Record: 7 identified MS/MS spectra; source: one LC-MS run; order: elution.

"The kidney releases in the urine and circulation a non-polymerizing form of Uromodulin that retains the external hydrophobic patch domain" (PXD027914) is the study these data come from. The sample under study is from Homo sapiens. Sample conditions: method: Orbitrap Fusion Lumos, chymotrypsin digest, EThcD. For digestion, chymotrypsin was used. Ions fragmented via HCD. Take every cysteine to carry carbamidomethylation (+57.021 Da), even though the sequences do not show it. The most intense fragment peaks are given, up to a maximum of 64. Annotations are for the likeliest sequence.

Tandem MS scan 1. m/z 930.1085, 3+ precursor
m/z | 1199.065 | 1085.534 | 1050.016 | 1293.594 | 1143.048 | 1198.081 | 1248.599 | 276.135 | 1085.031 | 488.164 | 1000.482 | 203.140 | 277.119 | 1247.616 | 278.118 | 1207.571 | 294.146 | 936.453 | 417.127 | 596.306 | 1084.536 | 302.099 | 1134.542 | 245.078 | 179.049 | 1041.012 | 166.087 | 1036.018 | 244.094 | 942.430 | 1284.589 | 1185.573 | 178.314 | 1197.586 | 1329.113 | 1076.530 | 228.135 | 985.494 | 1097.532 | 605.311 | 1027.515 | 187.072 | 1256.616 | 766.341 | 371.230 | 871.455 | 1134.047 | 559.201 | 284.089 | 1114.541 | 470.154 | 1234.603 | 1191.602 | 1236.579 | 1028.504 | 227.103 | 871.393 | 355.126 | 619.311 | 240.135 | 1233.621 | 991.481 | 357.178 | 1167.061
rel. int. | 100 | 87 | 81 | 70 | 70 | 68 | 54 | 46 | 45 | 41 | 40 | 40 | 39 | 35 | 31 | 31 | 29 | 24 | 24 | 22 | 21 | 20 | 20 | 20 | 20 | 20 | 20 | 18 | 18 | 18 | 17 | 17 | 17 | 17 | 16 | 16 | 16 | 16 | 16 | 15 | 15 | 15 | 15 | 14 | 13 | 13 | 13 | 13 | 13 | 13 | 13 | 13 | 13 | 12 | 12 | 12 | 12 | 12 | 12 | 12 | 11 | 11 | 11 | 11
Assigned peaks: 203.140 is y2+, 371.230 is b3+, 871.455 is b8+, 985.494 is b9+, 1114.541 is b10+, 1185.573 is b11+, 1256.616 is b12+, 766.341 is b14++, 936.453 is b17++, 1000.482 is b18++, 1050.016 is b19++, 1085.534 is b20++, 1143.048 is b21++, 1207.571 is b22++, 1293.594 is b24++, 1329.113 is b25++, 357.178 is y4-H2O+, 240.135 is b2-H2O+, 991.481 is b18-H2O++, 1041.012 is b19-H2O++, 1076.530 is b20-H2O++, 1134.047 is b21-H2O++, 1134.542 is b21-NH3++, 1199.065 is b22-NH3++, 1284.589 is b24-H2O++, 187.072 is int. AD, 228.135 is int. QV, 244.094 is int. NE, 245.078 is int. DE, 284.089 is int. DEG-H2O, 302.099 is int. DEG, 417.127 is int. DEGD
Sequence: EKISGQEVNEAACDIARQVADEGDAL, 99%
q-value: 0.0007
Protein's organism: Homo sapiens
Precursor neutral mass: 2787.304 Da
Order not shown by the fragments: E1-I3, S4-V8, C13-D14, I15-R17, G23-D24

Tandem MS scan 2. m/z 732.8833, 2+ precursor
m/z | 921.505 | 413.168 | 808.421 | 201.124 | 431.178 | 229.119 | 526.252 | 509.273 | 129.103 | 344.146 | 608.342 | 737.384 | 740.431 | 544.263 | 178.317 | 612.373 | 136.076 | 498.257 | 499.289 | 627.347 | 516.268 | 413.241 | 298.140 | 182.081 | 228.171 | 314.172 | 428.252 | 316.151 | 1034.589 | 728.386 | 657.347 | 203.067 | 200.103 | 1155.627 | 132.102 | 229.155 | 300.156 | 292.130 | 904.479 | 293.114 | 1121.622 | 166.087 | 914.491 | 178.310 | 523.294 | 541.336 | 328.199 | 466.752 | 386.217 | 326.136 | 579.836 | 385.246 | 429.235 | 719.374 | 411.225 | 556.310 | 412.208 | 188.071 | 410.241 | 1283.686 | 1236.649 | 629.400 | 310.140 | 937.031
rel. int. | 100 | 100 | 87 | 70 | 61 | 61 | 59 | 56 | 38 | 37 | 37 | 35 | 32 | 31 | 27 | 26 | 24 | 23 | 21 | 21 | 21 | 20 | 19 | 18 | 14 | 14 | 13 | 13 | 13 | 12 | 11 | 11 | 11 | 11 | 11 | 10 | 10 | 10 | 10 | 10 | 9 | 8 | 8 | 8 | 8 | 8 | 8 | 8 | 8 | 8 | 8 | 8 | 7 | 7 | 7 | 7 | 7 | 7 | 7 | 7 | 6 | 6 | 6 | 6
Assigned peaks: 182.081 is y1+, 310.140 is y2+, 509.273 is y4+, 608.342 is y5+, 737.384 is y6+, 808.421 is y7+, 921.505 is y8+, 1034.589 is y9+, 1121.622 is y10+, 1236.649 is y11+, 229.119 is b2+, 344.146 is b3+, 431.178 is b4+, 544.263 is b5+, 657.347 is b6+, 728.386 is b7+, 1155.627 is b11+, 1283.686 is b12+, 292.130 is y2-H2O+, 293.114 is y2-NH3+, 719.374 is y6-H2O+, 904.479 is y8-NH3+, 326.136 is b3-H2O+, 413.168 is b4-H2O+, 526.252 is b5-H2O+, 201.124 is a2+, 316.151 is a3+, 516.268 is a5+, 200.103 is int. AQ, 203.067 is int. DS, 228.171 is int. VK, 300.156 is int. AEV, 314.172 is int. IAE, 328.199 is int. KAQ, 385.246 is int. SIIA, 413.241 is int. IAEV, 428.252 is int. AEVK, 429.235 is int. LDSI, 136.076 is Y immonium
Sequence: DLDSIIAEVKAQY, 99%
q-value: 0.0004
Precursor neutral mass: 1463.752 Da
Order not shown by the fragments: D1-L2, K10-A11

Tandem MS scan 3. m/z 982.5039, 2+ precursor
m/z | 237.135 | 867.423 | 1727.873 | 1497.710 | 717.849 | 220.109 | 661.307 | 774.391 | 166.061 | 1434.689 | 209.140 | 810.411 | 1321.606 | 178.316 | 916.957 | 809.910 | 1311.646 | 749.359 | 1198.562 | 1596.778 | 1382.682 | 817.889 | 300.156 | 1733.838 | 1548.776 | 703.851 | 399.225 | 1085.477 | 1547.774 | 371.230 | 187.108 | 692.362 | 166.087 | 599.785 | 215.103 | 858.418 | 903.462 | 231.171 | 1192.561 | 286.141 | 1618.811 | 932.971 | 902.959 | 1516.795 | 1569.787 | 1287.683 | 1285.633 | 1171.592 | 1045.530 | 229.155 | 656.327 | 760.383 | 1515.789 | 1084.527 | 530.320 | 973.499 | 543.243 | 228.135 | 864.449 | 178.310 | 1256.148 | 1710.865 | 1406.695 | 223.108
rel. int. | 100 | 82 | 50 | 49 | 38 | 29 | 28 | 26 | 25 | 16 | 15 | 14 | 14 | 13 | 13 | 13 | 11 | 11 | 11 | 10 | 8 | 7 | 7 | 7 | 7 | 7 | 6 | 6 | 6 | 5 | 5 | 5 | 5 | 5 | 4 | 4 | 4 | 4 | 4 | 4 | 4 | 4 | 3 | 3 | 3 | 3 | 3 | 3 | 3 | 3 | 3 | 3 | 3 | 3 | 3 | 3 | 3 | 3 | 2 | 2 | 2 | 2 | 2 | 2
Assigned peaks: 231.171 is y2+, 530.320 is y5+, 1287.683 is y11+, 1515.789 is y13+, 1727.873 is y15+, 864.449 is y15++, 932.971 is y16++, 237.135 is b2+, 1192.561 is b10+, 1321.606 is b11+, 661.307 is b11++, 1434.689 is b12+, 717.849 is b12++, 1547.774 is b13+, 774.391 is b13++, 1618.811 is b14+, 809.910 is b14++, 1733.838 is b15+, 867.423 is b15++, 916.957 is b16++, 399.225 is y4-H2O+, 858.418 is b15-H2O++, 209.140 is a2+, 1406.695 is a12+, 973.499 is parent-H2O++, 187.108 is int. DV-CO, 215.103 is int. DV, 286.141 is int. ADV, 300.156 is int. LAD, 810.411 is b14++ isotope, 1516.795 is y13+ isotope, 1548.776 is b13+ isotope
Sequence: VHPDLDRETEEILADVL, 99%
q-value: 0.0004
Protein's organism: Homo sapiens
Precursor neutral mass: 1962.993 Da
Order not shown by the fragments: P3-D4, L5-D6, R7-E10

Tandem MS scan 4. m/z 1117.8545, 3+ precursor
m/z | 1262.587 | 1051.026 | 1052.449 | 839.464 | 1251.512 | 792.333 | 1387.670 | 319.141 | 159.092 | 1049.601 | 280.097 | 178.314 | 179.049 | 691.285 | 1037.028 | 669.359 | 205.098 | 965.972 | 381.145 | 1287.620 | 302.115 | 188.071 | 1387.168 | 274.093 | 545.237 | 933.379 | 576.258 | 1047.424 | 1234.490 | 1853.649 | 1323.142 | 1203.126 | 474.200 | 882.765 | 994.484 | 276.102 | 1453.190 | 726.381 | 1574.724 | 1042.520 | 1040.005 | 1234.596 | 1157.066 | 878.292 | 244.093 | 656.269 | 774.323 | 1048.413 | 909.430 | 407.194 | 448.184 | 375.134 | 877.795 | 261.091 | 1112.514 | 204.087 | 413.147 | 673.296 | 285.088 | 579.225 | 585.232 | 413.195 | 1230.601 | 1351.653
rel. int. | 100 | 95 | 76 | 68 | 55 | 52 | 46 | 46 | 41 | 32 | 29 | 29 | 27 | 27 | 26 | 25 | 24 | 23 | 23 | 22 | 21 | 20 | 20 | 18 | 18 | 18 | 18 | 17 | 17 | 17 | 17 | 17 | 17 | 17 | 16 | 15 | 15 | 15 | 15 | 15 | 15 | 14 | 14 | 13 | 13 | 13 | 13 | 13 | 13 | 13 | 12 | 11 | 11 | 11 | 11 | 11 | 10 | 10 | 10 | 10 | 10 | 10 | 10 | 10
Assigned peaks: 205.098 is y1+, 319.141 is y2+, 448.184 is y3+, 579.225 is y4+, 1251.512 is y11+, 413.195 is b4+, 576.258 is b5+, 691.285 is b6+, 792.333 is b7+, 1052.449 is b9+, 1262.587 is b11+, 909.430 is b16++, 965.972 is b17++, 994.484 is b18++, 1051.026 is b19++, 1157.066 is b21++, 1230.601 is b22++, 1287.620 is b23++, 1323.142 is b24++, 1351.653 is b25++, 1387.168 is b26++, 302.115 is y2-NH3+, 1234.490 is y11-NH3+, 774.323 is b7-H2O+, 1042.520 is b19-NH3++, 1234.596 is a11+, 244.093 is int. DQ, 261.091 is int. ME, 375.134 is int. MEN, 474.200 is int. PDFN, 545.237 is int. PDFNA, 669.359 is int. PKSDQI, 159.092 is W immonium, 1387.670 is b26++ isotope
Sequence: FAGHYDTPYPLPKSDQIGLPDFNAGAMENW, 99%
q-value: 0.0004
Protein's organism: Homo sapiens
Precursor neutral mass: 3350.542 Da
Order not shown by the fragments: F1-H4, P8-Y9, P10-L11, P12-Q16, P20-D21

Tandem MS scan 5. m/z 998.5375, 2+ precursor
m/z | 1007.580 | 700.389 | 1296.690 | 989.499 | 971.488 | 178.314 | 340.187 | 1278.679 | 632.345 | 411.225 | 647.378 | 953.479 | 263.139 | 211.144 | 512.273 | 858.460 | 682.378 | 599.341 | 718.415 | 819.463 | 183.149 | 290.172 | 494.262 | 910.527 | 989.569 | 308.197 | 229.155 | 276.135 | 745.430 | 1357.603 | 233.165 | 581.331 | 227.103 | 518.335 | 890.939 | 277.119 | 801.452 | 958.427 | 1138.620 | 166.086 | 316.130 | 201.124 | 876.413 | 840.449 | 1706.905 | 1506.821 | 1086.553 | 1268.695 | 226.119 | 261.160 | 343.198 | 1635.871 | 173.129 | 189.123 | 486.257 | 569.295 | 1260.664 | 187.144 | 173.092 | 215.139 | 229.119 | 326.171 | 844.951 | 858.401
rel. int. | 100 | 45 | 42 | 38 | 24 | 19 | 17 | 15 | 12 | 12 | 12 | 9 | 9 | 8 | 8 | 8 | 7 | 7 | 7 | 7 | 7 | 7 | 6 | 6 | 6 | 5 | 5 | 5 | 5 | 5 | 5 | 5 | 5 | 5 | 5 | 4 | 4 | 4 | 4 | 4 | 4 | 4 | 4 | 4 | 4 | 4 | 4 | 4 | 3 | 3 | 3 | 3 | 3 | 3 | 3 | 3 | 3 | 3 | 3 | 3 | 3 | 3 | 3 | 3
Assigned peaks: 189.123 is y2+, 290.172 is y3+, 910.527 is y9+, 1007.580 is y10+, 1138.620 is y11+, 486.257 is b4+, 599.341 is b5+, 700.389 is b6+, 858.460 is b8+, 989.499 is b9+, 1086.553 is b10+, 1296.690 is b12+, 1506.821 is b14+, 1635.871 is b15+, 1706.905 is b16+, 343.198 is y4-H2O+, 989.569 is y10-H2O+, 581.331 is b5-H2O+, 682.378 is b6-H2O+, 840.449 is b8-H2O+, 971.488 is b9-H2O+, 1278.679 is b12-H2O+, 844.951 is b16-H2O++, 1268.695 is a12+, 173.092 is int. AT, 183.149 is int. PL-CO, 187.144 is int. IT-CO, 201.124 is int. DL-CO, 211.144 is int. PL, 215.139 is int. IT, 229.119 is int. DL, 308.197 is int. PPL, 340.187 is int. PLE, 411.225 is int. PLEA, 512.273 is int. PLEAT, 518.335 is int. PPLPL, 569.295 is int. PLEATG, 647.378 is int. PPLPLE
Sequence: EDLKITGTMPPLPLEATGL, 99%
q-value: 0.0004
Protein's organism: Homo sapiens
Precursor neutral mass: 1995.060 Da
Order not shown by the fragments: E1-K4, G7-T8, P11-L12, P13-L14, G18-L19

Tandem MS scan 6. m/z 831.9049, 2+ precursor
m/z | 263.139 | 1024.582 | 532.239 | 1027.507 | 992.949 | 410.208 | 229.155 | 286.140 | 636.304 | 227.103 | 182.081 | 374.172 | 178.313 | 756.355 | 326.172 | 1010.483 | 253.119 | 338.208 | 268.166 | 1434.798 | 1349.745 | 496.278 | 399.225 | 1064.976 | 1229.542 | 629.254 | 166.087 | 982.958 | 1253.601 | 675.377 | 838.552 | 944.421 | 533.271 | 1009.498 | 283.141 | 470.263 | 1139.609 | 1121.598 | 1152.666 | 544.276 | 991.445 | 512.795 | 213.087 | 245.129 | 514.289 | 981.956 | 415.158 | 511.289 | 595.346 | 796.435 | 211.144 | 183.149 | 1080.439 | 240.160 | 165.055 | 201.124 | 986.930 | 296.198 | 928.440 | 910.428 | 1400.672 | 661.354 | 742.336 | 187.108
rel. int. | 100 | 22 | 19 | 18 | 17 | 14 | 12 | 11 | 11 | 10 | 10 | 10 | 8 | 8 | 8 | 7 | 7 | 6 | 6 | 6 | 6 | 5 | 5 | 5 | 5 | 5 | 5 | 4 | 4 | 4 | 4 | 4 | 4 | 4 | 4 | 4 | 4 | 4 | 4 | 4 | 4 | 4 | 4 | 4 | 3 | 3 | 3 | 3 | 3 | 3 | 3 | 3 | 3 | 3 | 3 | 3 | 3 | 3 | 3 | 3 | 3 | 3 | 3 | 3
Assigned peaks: 166.087 is y1+, 263.139 is y2+, 410.208 is y3+, 636.304 is y5+, 187.108 is b2+, 514.289 is b5+, 1027.507 is b10+, 1253.601 is b12+, 1400.672 is b13+, 245.129 is y2-H2O+, 268.166 is b3-H2O+, 496.278 is b5-H2O+, 595.346 is b6-H2O+, 1009.498 is b10-H2O+, 1010.483 is b10-NH3+, 283.141 is int. NAP, 374.172 is int. PEF, 415.158 is int. NDNA
Sequence: VSVLDVNDNAPEFPF, 90%
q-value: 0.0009
Protein's organism: Homo sapiens
Precursor neutral mass: 1661.795 Da
Order not shown by the fragments: V1-S2, V3-D5, V6-A10, P11-E12

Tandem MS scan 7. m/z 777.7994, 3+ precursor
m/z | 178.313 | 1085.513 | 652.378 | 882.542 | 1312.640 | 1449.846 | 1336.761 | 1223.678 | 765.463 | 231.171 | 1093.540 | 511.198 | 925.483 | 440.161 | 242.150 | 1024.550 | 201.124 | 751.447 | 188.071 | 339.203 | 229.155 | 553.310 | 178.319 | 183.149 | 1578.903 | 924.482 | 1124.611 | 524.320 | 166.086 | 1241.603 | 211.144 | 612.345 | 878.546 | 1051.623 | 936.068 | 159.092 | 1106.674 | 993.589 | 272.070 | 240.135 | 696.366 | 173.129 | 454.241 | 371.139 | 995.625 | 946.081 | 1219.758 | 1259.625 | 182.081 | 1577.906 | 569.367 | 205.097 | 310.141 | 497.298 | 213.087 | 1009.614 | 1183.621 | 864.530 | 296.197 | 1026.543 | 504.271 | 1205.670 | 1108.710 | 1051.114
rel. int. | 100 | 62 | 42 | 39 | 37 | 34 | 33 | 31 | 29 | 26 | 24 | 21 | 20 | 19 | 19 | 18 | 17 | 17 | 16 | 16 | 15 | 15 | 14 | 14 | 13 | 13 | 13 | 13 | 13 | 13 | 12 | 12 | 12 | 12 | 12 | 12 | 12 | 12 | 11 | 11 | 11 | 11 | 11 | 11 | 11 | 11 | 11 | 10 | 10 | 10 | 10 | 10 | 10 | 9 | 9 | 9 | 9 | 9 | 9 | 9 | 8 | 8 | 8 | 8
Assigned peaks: 231.171 is y2+, 569.367 is y6+, 882.542 is y10+, 995.625 is y11+, 1108.710 is y12+, 946.081 is y18++, 1124.611 is b9+, 1223.678 is b10+, 612.345 is b10++, 1336.761 is b11+, 1449.846 is b12+, 1577.906 is b14+, 1051.114 is b20++, 213.087 is b2-H2O+, 310.141 is b3-H2O+, 504.271 is b8-H2O++, 1205.670 is b10-H2O+, 240.135 is int. PAA, 242.150 is int. IGA, 339.203 is int. PAAV, 159.092 is W immonium, 1051.623 is b20++ isotope, 1578.903 is b14+ isotope
Sequence: ETPIWIERVVIIGAGKPAAVVL, 90%
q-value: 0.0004
Protein's organism: Homo sapiens
Precursor neutral mass: 2330.376 Da
Order not shown by the fragments: E1-I4, W5-V9, G13-A14, G15-K16, P17-V20, V21-L22